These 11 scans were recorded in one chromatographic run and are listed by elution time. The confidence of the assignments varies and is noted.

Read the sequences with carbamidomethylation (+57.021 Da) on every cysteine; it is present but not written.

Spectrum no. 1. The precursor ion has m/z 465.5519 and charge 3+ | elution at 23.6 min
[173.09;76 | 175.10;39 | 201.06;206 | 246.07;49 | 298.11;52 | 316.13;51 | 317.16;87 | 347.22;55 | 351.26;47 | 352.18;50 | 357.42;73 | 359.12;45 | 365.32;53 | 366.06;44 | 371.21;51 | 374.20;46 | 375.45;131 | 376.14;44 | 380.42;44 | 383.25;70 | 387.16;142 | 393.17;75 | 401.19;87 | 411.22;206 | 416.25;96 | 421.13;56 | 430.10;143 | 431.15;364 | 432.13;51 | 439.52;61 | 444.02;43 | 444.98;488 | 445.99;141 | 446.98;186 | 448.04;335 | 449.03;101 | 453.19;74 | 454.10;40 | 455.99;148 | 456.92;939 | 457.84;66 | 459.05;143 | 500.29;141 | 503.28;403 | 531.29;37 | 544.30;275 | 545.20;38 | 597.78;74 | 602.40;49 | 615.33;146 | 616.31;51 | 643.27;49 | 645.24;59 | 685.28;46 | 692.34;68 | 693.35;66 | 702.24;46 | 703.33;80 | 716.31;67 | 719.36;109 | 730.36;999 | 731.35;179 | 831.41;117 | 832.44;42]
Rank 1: no peptide assigned

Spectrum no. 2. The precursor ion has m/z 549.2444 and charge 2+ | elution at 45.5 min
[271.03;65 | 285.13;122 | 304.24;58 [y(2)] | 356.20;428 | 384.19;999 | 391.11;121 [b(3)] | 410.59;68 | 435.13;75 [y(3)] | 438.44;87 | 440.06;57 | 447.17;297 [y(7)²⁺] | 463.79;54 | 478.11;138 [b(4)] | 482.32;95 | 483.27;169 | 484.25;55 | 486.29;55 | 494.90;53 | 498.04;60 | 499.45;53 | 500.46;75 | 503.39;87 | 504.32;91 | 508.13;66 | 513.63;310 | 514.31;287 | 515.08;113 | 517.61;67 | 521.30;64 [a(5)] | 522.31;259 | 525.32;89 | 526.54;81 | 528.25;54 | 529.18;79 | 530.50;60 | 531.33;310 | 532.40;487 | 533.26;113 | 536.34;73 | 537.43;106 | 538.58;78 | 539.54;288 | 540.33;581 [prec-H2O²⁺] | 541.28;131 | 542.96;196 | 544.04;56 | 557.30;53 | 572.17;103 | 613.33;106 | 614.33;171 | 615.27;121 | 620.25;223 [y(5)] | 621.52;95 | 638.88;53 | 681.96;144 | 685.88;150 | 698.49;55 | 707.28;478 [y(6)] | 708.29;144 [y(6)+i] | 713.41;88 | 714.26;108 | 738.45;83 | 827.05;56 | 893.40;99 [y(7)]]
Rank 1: FGWSANMER
Certainty: 0.65
Not ruled out: something unlisted - 0.35

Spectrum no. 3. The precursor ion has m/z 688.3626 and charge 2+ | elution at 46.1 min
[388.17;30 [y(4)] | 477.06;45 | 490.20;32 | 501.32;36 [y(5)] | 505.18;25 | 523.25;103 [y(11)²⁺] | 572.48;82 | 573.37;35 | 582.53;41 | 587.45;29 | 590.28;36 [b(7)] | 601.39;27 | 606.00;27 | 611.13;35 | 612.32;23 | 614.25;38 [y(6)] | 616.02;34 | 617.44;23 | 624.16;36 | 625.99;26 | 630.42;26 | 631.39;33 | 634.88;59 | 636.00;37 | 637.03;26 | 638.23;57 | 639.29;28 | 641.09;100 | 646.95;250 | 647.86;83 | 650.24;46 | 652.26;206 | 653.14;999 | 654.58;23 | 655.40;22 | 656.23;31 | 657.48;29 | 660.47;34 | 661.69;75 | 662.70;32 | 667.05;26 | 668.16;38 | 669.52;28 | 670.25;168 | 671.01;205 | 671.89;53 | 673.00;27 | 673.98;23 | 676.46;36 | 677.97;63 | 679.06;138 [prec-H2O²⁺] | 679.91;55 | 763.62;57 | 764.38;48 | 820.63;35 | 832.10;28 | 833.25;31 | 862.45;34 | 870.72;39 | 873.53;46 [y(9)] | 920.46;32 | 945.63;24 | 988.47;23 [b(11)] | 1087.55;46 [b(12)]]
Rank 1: DAGSTASTAILVGGR
Certainty: 0.75
Not ruled out: something unlisted - 0.25

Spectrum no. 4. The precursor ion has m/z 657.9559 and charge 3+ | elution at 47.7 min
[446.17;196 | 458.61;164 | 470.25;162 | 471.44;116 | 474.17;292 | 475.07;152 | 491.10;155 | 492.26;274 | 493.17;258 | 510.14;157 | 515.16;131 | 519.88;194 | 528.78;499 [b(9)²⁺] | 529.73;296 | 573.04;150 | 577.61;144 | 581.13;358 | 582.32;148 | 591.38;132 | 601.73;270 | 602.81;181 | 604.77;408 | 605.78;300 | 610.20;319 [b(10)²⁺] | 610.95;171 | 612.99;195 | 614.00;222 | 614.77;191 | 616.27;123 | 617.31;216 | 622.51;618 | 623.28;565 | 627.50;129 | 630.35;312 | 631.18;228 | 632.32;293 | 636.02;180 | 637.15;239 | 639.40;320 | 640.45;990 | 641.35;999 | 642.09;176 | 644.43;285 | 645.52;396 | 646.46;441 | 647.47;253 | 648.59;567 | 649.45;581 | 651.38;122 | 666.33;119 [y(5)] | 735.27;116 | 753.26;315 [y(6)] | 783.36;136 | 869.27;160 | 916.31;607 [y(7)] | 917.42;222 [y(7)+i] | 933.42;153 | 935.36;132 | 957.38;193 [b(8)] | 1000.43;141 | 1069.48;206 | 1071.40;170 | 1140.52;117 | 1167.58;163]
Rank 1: EGHPVCYNVYSEFQDK
Certainty: 0.75
Not ruled out: something unlisted - 0.25

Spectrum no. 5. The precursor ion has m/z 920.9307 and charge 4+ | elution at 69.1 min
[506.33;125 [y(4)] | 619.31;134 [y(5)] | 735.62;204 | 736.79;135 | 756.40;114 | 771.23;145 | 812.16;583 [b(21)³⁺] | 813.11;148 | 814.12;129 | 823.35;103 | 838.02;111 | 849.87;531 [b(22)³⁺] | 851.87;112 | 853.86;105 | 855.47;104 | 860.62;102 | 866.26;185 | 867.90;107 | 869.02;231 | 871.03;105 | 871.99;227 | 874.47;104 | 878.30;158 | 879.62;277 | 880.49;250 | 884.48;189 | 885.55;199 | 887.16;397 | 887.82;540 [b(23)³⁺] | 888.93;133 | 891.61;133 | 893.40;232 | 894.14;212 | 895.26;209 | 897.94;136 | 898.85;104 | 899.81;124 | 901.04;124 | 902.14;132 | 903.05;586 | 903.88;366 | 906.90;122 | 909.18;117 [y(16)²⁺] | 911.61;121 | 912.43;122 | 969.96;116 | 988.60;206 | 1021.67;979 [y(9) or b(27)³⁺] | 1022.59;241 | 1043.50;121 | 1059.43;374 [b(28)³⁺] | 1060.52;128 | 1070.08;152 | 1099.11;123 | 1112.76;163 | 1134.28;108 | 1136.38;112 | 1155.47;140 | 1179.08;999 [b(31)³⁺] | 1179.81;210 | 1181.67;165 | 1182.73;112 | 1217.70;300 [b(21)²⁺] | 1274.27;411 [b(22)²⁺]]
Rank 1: AIQDCGFEHPSEVQHECIPQAILGMDVICQAK
Certainty: 0.85
Not ruled out: something unlisted - 0.15
Mass error: +1.2 ppm
Backbone bonds with an ion: 7 of 31
Stretches of unproven order: A1-E16, C17-A21, G24-V27, C29-A31

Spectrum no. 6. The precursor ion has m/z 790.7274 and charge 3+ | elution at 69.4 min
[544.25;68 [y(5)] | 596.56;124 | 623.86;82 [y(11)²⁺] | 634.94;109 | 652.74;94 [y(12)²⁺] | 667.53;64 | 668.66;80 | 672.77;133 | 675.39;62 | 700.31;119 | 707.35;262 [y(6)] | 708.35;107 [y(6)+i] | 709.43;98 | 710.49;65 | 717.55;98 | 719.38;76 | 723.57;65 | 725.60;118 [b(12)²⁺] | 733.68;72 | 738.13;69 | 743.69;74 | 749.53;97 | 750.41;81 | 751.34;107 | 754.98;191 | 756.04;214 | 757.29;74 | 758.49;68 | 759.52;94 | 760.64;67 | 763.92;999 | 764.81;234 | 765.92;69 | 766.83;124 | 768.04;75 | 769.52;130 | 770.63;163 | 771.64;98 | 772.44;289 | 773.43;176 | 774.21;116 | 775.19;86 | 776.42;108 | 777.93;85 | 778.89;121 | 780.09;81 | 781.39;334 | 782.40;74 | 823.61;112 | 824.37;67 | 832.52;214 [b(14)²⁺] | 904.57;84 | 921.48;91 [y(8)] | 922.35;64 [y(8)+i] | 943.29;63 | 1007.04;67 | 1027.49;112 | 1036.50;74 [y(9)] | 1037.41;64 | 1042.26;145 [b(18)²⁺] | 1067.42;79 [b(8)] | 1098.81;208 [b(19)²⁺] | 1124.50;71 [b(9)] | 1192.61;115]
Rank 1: YRVENLYEGPLDDVYANAIR
Certainty: 0.95
Mass error: -2.0 ppm
Backbone bonds with an ion: 8 of 19
Stretches of unproven order: Y1-E8, P10-L11, D13-V14, A16-A18

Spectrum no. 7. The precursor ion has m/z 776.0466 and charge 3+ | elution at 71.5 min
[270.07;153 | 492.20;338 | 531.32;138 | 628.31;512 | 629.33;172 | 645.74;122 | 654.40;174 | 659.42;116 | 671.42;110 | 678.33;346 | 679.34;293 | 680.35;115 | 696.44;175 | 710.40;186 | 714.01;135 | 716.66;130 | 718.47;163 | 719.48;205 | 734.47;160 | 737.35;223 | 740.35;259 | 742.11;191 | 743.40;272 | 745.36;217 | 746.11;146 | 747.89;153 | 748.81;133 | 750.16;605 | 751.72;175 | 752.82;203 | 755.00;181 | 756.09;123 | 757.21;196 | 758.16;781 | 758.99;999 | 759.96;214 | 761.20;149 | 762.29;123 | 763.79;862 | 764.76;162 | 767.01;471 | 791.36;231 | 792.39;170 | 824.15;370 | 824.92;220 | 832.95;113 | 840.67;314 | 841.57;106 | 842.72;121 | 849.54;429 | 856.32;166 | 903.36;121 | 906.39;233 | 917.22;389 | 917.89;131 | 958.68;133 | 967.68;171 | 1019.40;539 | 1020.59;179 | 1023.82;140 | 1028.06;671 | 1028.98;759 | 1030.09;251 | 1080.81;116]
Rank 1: unknown

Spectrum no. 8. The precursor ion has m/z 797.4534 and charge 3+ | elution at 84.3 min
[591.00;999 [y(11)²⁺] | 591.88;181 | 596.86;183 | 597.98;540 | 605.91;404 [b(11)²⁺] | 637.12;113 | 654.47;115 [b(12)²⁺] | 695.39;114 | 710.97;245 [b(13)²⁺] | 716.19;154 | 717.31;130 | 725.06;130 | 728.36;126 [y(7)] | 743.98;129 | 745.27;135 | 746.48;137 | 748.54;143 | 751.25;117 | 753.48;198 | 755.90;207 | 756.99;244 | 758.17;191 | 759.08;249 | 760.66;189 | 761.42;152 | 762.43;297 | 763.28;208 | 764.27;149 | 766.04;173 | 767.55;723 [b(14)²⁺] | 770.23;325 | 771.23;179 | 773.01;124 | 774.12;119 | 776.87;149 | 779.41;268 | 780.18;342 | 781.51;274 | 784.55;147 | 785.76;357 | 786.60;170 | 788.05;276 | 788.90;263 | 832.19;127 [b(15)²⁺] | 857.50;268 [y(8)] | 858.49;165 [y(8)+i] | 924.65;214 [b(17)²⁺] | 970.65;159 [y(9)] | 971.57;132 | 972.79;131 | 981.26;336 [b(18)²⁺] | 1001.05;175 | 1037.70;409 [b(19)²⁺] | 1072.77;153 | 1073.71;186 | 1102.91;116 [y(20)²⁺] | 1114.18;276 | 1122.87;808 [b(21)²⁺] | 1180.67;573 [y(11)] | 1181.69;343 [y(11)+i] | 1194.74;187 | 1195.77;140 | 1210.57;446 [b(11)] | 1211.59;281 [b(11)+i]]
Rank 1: VSSQFSHPNLLPLLENAIIAVK
Certainty: 0.99
Mass error: +0.6 ppm
Backbone bonds with an ion: 10 of 21
Stretches of unproven order: V1-S2, S3-L11, N16-A17, A20-V21

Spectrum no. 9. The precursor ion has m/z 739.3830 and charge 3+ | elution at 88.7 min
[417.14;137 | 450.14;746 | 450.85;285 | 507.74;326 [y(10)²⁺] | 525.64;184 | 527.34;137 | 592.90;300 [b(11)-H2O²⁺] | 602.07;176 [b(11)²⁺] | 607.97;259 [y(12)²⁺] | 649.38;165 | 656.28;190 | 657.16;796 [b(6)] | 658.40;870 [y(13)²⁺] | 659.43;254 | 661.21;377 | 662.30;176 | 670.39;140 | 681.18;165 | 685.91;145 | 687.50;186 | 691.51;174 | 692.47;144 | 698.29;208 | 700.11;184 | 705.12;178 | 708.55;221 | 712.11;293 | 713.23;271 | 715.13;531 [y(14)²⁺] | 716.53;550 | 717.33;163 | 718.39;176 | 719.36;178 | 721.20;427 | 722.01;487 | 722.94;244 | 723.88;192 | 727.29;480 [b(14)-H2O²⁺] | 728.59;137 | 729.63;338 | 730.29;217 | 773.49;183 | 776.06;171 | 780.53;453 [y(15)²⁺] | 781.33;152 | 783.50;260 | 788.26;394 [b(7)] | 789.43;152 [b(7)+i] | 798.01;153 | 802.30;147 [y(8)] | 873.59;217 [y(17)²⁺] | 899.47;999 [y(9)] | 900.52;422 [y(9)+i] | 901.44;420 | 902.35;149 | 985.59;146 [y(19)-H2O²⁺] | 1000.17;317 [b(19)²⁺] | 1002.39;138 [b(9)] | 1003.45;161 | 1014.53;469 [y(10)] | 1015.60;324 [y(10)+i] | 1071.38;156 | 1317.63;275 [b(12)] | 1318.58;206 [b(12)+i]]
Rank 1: LDELGEMITSLDPGDSIVIAK
Certainty: 0.90
Mass error: -1.0 ppm
Backbone bonds with an ion: 9 of 20
Stretches of unproven order: L1-L4, G5-E6, S10-L11, G14-I19, A20-K21

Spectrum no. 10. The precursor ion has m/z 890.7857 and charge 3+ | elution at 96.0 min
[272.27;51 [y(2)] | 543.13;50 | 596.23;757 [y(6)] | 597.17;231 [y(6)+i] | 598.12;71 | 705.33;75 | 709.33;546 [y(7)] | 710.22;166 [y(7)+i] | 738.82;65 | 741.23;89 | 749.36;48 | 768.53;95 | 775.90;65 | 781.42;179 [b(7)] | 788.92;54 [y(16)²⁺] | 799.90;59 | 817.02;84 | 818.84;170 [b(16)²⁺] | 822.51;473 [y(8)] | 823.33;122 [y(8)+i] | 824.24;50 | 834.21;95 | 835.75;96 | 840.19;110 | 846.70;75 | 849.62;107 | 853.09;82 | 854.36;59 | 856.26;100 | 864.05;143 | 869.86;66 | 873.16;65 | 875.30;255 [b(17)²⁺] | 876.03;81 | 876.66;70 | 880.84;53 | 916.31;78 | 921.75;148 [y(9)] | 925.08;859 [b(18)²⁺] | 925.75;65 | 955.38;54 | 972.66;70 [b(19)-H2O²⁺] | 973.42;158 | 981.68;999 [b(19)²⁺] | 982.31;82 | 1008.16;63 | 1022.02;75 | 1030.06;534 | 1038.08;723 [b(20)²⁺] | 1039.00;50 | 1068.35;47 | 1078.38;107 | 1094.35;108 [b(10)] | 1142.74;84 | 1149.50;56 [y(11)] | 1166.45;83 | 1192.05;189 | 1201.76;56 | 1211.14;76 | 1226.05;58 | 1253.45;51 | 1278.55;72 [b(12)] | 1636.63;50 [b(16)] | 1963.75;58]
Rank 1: GFM[Oxidation]ADDQLAEALDGADLVIIPAGVPR
Certainty: 0.90
Mass error: -0.7 ppm
Backbone bonds with an ion: 10 of 25
Stretches of unproven order: G1-Q7, L8-E10, A11-L12, D13-A15, P21-V24, P25-R26

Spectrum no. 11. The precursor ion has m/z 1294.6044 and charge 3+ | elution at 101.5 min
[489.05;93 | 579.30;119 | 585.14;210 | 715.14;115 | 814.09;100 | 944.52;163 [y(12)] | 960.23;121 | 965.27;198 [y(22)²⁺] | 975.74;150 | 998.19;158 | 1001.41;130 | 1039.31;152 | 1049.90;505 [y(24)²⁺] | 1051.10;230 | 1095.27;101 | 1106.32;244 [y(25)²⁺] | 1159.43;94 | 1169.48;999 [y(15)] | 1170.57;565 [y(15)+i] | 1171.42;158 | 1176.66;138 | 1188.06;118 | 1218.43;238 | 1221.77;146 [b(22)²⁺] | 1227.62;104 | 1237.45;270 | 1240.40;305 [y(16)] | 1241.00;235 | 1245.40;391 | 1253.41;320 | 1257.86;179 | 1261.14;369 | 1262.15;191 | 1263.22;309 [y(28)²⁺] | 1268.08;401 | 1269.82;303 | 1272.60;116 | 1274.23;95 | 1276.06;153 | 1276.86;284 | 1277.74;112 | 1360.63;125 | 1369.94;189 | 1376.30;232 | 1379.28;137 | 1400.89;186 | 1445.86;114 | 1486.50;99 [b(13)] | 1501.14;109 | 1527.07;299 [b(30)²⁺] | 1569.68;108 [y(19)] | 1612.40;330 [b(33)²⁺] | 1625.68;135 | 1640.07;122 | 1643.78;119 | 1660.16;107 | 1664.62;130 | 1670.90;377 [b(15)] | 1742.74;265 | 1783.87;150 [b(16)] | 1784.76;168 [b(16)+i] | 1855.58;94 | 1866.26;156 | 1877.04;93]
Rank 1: LDLDELDDSEVLEALLAVDDEEEAAPGAGGGGGGGAEAVR
Certainty: 0.90
Mass error: -1.6 ppm
Backbone bonds with an ion: 12 of 39
Stretches of unproven order: L1-L12, A14-L15, A17-V18, D19-E21, E23-A24, P26-A28, G34-R40

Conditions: Peptides were generated by digestion with trypsin. Fragment ions were generated by CID. MS2 resolution: low (0.5 m/z tolerance).